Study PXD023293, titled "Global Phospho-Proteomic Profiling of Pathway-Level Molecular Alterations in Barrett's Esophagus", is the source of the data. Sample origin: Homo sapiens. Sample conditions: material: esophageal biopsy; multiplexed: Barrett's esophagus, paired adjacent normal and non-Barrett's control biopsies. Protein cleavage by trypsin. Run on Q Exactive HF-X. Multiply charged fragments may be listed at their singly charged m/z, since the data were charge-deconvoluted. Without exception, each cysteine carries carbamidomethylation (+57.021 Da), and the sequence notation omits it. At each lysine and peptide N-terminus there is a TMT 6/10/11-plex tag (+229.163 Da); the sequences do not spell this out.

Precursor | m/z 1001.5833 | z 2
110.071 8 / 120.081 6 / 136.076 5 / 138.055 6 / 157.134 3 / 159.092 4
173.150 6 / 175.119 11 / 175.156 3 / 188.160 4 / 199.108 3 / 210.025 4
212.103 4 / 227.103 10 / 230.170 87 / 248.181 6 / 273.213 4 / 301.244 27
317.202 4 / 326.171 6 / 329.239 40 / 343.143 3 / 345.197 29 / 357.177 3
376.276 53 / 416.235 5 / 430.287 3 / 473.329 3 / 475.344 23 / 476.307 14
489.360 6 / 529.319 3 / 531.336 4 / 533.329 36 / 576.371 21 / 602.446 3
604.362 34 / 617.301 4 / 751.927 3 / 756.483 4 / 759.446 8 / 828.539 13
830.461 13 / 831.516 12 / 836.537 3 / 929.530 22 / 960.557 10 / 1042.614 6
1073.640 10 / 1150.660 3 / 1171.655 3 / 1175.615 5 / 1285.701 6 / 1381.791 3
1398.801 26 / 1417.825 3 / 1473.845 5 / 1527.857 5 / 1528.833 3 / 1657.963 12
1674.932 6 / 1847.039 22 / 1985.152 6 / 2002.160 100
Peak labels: y1 (376.276), y2 (475.344), y5 (831.516), y6 (960.557), y7 (1073.640), b1 (329.239), b2 (476.307), b3 (533.329), b4 (604.362), b6 (830.461), b7 (929.530), b8 (1042.614), b9 (1171.655), b10 (1285.701), a1 (301.244), a4 (576.371), prec (2002.160), int(PE-CO) (199.108), int(PE) (227.103), int(PEV) (326.171), int(LEN) (357.177), immonium F (120.081), intact tag (230.170)
Suggested sequence: VFGAPEVLENLEVK
ID confidence: 99%
Modified residues: only the fixed ones; Molecular formula: C87[13C]8H154N18[15N]2O26; Theoretical neutral mass: 2001.1552 Da; Cleavages seen: 11 of 13; From protein: Nuclear pore membrane glycoprotein 210 (NUP210, Q8TEM1); Protein positions: 1711-1724; Organism: Homo sapiens; Measured neutral mass: 2001.152 Da